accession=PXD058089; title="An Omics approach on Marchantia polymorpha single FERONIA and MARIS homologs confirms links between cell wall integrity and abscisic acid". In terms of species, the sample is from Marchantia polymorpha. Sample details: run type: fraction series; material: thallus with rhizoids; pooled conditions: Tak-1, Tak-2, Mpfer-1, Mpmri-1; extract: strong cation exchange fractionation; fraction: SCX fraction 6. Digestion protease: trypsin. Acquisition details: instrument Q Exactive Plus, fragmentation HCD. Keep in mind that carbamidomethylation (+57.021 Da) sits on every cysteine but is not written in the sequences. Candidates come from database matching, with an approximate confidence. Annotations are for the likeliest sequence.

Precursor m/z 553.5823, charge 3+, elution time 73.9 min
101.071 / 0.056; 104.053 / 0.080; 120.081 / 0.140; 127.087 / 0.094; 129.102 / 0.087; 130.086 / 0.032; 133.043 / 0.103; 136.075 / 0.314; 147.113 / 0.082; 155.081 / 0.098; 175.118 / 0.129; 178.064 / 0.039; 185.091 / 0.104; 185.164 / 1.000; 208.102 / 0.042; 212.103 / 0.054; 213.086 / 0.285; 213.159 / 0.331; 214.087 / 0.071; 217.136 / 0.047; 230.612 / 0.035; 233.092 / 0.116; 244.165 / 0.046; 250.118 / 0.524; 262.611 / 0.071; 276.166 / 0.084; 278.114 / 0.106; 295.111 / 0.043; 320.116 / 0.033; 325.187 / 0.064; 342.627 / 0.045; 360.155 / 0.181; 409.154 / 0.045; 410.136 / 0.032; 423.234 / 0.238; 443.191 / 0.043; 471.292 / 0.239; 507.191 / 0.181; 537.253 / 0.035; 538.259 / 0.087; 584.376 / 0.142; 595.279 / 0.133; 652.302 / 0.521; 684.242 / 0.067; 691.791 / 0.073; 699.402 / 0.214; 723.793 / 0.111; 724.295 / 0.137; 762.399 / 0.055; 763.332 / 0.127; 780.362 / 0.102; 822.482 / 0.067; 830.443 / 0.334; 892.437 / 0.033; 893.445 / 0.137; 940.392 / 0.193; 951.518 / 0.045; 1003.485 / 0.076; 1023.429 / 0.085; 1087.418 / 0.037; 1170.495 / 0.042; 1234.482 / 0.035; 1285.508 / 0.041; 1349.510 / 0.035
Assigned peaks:
immonium Q 101.071
immonium M 104.053
immonium F 120.081
immonium C(cam) 133.043
y(1) 175.118
int. PD-CO 185.091
a(2) 185.164
int. PD 213.086
b(2) 213.159
y(2) 276.166
int. FM(+15.99) 295.111
int. PDF 360.155
int. DFM(+15.99) 410.136
y(3) 423.234
int. PDFM(+15.99) 507.191
y(4) 538.259
y(5) 595.279
y(6) 652.302
y(12)-CH4SO^2+ 691.791
y(12)^2+ 723.793
y(12)^2+ isotope 724.295
y(7)-NH3 763.332
y(7) 780.362
y(8) 940.392
y(9)-CH4SO 1023.429
y(9) 1087.418
y(10)-CH4SO 1170.495
y(10) 1234.482
y(11) 1349.510
Sequence: VIPDFM(+15.99)CQGGDFTR
Chance of being right: 0.99
Modified residues: oxidation on M6
Mass error: +1.3 ppm
Intensity explained: 57%
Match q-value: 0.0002
Protein: Peptidyl-prolyl cis-trans isomerase (AXG93_3932s1030, A0A176VHH1)
Position in protein: 66-79
Neutral mass: 1657.725 Da
Residues the ladder does not order: V1-I2